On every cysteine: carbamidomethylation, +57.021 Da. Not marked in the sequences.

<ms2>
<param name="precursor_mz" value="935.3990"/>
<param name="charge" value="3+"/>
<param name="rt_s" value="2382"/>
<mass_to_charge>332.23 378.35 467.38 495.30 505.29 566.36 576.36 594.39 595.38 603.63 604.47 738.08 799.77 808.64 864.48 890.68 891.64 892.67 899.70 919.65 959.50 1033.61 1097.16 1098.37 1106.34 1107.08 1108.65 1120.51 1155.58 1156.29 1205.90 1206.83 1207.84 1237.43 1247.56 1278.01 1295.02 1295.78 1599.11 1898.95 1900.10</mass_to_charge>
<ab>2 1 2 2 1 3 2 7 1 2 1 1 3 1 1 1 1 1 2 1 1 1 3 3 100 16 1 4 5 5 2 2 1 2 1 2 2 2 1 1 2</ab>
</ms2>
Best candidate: TDDYVPEYTETANEHDLGYYDQR(+10)
ID confidence: 0.60
Neutral mass: 2803.175 Da
Peak assignments: 1106.34 y18 2+ | 1155.58 y19 2+ | 1295.02 y21 2+ | 332.23 b3 | 495.30 b4 | 594.39 b5 | 1107.08 b19 2+ | 1097.16 y18-H2O 2+ | 576.36 b5-H2O | 467.38 a4 | 566.36 a5 | 595.38 b5 isotope

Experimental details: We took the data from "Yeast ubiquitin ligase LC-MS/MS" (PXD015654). Sample species: Saccharomyces cerevisiae. Sample details: material: cells; medium: synthetic complete medium (SILAC light/heavy); time: early logarithmic phase. The digest was prepared with trypsin. Tandem mass spectra were obtained on LTQ Orbitrap Velos by means of CID fragmentation. The fragment scans are low resolution (about ±0.5 m/z).